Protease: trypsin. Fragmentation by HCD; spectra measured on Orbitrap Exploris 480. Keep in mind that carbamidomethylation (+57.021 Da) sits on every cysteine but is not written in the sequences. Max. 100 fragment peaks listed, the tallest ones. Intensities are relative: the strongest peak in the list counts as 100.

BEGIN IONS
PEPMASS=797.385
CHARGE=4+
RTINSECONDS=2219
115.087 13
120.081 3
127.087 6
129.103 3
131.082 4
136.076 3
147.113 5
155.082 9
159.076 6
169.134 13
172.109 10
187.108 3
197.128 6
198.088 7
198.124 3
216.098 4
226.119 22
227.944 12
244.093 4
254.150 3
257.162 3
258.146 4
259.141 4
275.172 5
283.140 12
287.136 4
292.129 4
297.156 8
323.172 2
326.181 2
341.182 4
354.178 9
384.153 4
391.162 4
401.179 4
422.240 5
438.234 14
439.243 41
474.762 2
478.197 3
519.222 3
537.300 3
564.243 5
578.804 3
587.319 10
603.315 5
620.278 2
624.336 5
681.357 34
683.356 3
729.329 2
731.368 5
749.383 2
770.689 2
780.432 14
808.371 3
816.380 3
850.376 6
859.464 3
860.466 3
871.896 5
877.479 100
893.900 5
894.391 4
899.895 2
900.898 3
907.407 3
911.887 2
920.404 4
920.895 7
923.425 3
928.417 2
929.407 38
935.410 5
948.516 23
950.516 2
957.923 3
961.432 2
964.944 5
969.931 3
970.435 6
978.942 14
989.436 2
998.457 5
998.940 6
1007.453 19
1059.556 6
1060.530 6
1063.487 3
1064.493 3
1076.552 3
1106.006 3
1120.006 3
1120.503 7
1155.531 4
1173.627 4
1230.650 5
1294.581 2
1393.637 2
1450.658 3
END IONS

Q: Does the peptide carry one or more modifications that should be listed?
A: No, none to report.

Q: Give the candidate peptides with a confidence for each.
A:
1. ASGANYSFHKESTSFQDVGPQAPVGSVYQK (prob. 0.99)

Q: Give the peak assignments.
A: {"120.081": "immonium F", "127.087": "int GP-CO", "129.103": "y1-H2O+", "131.082": "a2+", "136.076": "immonium Y", "147.113": "y1+", "155.082": "int GP", "159.076": "b2+", "169.134": "int PV-CO", "187.108": "int SV", "197.128": "int PV", "198.088": "b3-H2O+", "198.124": "int PQ-CO", "216.098": "b3+", "226.119": "int PQ", "244.093": "int QD", "254.150": "int VGP", "257.162": "y2-H2O+", "258.146": "y2-NH3+", "259.141": "a4+", "275.172": "y2+", "283.140": "int GPQ", "287.136": "b4+", "292.129": "int YQ", "297.156": "int PQA", "341.182": "y6++", "354.178": "int GPQA", "384.153": "b5-NH3+", "391.162": "int FQD", "401.179": "b5+", "438.234": "y3+", "439.243": "y8++", "474.762": "y9++", "478.197": "int SFQD", "537.300": "y4+", "564.243": "b6+", "578.804": "y11-NH3++", "587.319": "y11++", "603.315": "int PVGSVY", "624.336": "y5+", "681.357": "y6+", "770.689": "b22+++", "780.432": "y7+", "859.464": "y8-H2O+", "860.466": "y8-H2O+ iso1", "871.896": "b16++", "877.479": "y8+", "907.407": "a9+", "920.404": "b17-H2O++", "920.895": "b17-NH3++", "929.407": "b17++", "935.410": "b9+", "948.516": "y9+", "969.931": "b18-H2O++", "970.435": "b18-NH3++", "978.942": "b18++", "998.940": "b19-NH3++", "1007.453": "b19++", "1059.556": "y10-NH3+", "1120.006": "b21++", "1120.503": "b21++ iso1", "1155.531": "b22++", "1173.627": "y11+", "1230.650": "y12+"}

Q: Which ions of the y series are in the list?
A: y1, y2, y3, y4, y5, y6, y7, y8, y9, y11 and y12.

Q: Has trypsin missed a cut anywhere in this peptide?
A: Missed cleavages: 1; C-terminal to K10.

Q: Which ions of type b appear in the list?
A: b2, b3, b4, b5, b6, b9, b16, b17, b18, b19, b21 and b22.

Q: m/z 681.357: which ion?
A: Assignment for m/z 681.357: y6+, i.e. the last 6 residues (GSVYQK), charge 1+.